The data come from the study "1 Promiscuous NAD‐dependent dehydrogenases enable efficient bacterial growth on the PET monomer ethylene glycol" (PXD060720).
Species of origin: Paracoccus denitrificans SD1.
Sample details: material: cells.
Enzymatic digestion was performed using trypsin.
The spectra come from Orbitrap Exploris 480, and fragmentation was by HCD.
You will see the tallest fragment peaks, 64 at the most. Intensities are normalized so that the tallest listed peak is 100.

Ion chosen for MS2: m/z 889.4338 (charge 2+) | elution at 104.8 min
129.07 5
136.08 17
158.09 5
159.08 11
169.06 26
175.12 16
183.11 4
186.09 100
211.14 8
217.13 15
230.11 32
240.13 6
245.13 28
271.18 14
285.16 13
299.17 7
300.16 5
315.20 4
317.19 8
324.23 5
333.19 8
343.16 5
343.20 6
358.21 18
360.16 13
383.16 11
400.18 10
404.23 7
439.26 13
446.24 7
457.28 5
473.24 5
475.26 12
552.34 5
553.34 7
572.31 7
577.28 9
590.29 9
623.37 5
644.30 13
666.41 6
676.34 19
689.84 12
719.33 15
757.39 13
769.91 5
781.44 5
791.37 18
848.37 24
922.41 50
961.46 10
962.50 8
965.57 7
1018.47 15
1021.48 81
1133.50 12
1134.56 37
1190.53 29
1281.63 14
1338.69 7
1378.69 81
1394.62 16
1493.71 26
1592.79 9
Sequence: GQVDPFIVMDVMEAAR
Est. probability: 99%
Mods: none
Elemental formula: C77H124N20O24S2
Precursor mass error: -0.5 ppm
Protein: Aminotransferase (Pden_1818, A1B321)
Location: 7-22
Observed mass: 1776.853 Da
Labelled peaks:
  158.09 a2
  169.06 b2-NH3
  175.12 y1
  186.09 b2
  217.13 internal-PF-CO
  245.13 internal-PF
  285.16 b3
  317.19 y3
  343.16 internal-QVD
  358.21 internal-PFI
  360.16 internal-DPF
  383.16 b4-NH3
  400.18 b4
  446.24 y4
  457.28 internal-PFIV
  473.24 internal-DPFI
  577.28 y5
  644.30 b6
  676.34 y6
  689.84 y12^2
  757.39 b7
  791.37 y7
  922.41 y8
  1021.48 y9
  1134.56 y10
  1281.63 y11
  1378.69 y12
  1493.71 y13
  1592.79 y14